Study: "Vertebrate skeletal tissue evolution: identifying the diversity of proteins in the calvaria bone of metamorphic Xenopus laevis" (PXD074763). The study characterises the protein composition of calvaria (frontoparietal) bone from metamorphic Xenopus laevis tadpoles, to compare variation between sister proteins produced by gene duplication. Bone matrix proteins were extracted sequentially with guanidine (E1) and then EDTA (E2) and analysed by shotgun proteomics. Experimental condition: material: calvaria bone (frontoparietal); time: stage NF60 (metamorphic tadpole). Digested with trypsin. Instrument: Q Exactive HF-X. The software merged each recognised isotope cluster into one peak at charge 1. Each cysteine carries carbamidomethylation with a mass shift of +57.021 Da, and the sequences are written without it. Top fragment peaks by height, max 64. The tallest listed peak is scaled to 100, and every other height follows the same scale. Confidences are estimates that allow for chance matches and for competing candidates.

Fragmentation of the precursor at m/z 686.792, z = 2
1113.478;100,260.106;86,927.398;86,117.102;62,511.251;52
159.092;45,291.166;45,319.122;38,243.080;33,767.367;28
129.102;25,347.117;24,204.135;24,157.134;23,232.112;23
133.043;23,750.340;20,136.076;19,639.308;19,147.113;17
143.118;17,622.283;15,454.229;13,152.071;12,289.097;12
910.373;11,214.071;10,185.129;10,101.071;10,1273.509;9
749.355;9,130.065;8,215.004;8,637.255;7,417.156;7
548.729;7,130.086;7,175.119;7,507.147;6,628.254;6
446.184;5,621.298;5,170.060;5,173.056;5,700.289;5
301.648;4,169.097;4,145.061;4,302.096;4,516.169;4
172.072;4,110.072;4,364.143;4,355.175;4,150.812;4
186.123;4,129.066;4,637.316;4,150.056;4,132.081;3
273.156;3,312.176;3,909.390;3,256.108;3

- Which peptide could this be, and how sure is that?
  VCWCQQGYSGK (99%)

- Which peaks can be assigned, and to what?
  101.071 immonium Q, 129.102 y1-H2O, 130.086 y1-NH3, 133.043 immonium C(cam), 136.076 immonium Y, 145.061 internal SG, 147.113 y1, 159.092 immonium W, 186.123 y2-H2O, 204.135 y2, 232.112 a2, 260.106 b2, 273.156 y3-H2O, 289.097 internal CQ, 291.166 y3, 319.122 internal CW-CO, 347.117 internal CW, 417.156 internal CQQ, 446.184 b3, 454.229 y4, 507.147 internal CWC, 511.251 y5, 548.729 y9-NH3^2+, 621.298 y6-H2O, 622.283 y6-NH3, 628.254 y10-H2O^2+, 637.255 y10^2+, 639.308 y6, 749.355 y7-H2O, 750.340 y7-NH3, 767.367 y7, 909.390 y8-H2O, 910.373 y8-NH3, 927.398 y8, 1113.478 y9, 1273.509 y10

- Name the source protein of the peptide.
  Coagulation factor IX (f9.L, A0A1L8F826), residues 109 to 119 (shared; other genes: 2).